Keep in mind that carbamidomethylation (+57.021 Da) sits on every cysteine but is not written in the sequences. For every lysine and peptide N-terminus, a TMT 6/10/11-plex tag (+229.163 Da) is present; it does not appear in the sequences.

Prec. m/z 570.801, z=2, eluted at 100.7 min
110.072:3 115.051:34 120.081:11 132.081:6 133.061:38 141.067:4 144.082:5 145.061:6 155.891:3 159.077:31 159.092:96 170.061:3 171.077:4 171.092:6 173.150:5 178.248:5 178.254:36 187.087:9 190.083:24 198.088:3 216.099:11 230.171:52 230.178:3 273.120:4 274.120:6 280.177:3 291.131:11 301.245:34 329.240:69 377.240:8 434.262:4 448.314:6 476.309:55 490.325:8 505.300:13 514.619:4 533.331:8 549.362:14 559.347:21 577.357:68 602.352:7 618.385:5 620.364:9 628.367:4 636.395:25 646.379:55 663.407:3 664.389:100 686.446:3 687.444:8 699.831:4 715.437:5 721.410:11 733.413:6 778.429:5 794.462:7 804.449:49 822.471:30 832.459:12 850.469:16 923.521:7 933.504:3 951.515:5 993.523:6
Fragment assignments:
y2 +GG: 133.061
y3 +G: 190.083
y4 +T: 291.131
b1 +V: 329.240
b2 +F: 476.309
b3 +T: 577.357
b4 +S: 664.389
b5 +W: 850.469
b6 +T: 951.515
y2-H2O: 115.051
y4-H2O: 273.120
b3-H2O: 559.347
b4-H2O: 646.379
b5-H2O: 832.459
b6-H2O: 933.504
a1: 301.245
a2: 448.314
a3: 549.362
a4: 636.395
a5: 822.471
a6: 923.521
int. TG-H2O: 141.067
int. TG: 159.077
int. TGG-H2O: 198.088
int. TGG: 216.099
int. SW: 274.120
imm(F): 120.081
imm(W): 159.092
tag ion: 230.171
Ranked matches:
1) VFTSWTGGG (prob. 99%)
Modified residues: only the fixed ones | Formula: C50[13C]4H78N11[15N]O15 | Share of listed intensity explained: 75% | Backbone bonds with an ion: 7 of 8 | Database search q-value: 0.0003 | Cleavage: one end was not made by the enzyme | Order not fixed by the main ion series: none

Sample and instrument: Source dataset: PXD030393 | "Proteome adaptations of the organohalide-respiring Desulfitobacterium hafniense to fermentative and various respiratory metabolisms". Taxon: Desulfitobacterium hafniense DCB-2. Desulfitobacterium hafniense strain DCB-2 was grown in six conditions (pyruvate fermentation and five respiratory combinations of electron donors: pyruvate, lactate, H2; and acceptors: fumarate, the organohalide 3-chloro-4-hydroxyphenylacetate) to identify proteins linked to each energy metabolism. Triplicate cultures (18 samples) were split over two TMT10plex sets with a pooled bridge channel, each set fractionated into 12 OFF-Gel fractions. Experimental condition: strain: DCB-2; material: cells; extract: OFF-Gel peptide fraction; fraction: 04. The proteins were cleaved with trypsin. Instrument used: Orbitrap Fusion Lumos. Fragmentation used: HCD.